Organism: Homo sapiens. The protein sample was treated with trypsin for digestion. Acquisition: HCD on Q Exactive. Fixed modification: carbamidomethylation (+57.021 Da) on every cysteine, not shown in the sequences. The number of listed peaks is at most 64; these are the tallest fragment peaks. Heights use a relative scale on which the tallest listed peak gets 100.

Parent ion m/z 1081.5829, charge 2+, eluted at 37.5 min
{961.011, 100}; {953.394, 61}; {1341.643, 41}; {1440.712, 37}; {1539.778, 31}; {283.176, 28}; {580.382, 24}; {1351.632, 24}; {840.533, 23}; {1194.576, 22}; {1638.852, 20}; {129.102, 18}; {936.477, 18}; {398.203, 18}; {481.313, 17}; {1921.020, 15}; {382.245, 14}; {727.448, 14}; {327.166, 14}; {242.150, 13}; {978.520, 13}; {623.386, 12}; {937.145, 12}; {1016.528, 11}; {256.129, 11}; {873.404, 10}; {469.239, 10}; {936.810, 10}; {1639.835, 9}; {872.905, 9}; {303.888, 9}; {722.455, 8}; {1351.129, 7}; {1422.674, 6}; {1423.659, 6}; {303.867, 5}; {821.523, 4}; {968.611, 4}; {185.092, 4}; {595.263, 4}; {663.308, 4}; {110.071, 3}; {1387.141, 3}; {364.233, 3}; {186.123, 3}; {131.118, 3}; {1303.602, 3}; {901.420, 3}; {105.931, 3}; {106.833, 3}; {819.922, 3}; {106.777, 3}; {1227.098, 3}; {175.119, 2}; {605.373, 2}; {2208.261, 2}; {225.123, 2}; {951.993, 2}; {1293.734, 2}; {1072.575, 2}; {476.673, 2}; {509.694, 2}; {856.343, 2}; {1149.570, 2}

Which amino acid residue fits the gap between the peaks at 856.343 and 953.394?
Spacing 97.051 -> proline (P), residue mass 97.053.

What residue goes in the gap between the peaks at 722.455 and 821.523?
Subtraction gives 99.068, which matches the residue mass of valine (V) (99.068).

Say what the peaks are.
175.119 y1 +R
595.263 y4 +PYC
856.343 y6 +TC
953.394 y7 +P
1194.576 y9 +IK
1341.643 y10 +F
1440.712 y11 +V
1539.778 y12 +V
1638.852 y13 +V
819.922 y13²⁺
1921.020 y16 +PGK
961.011 y16²⁺
242.150 b2 +IQ
623.386 b6
722.455 b7 +V
821.523 b8 +V
1016.528 y17-NH3²⁺
225.123 b2-NH3
605.373 b6-H2O
1072.575 parent-H2O²⁺
186.123 int. GK
283.176 int. PGK
382.245 int. PGKV
481.313 int. PGKVV
580.382 int. PGKVVV

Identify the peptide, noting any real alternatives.
IQPGKVVVFIKPTCPYCR
ID confidence: 0.99
Lower-ranked matches: nothing close

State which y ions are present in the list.
y1, y4, y6, y7, y9, y10, y11, y12, y13 and y16.

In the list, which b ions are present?
b2, b6, b7 and b8.

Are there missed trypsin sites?
missed=1; after K5.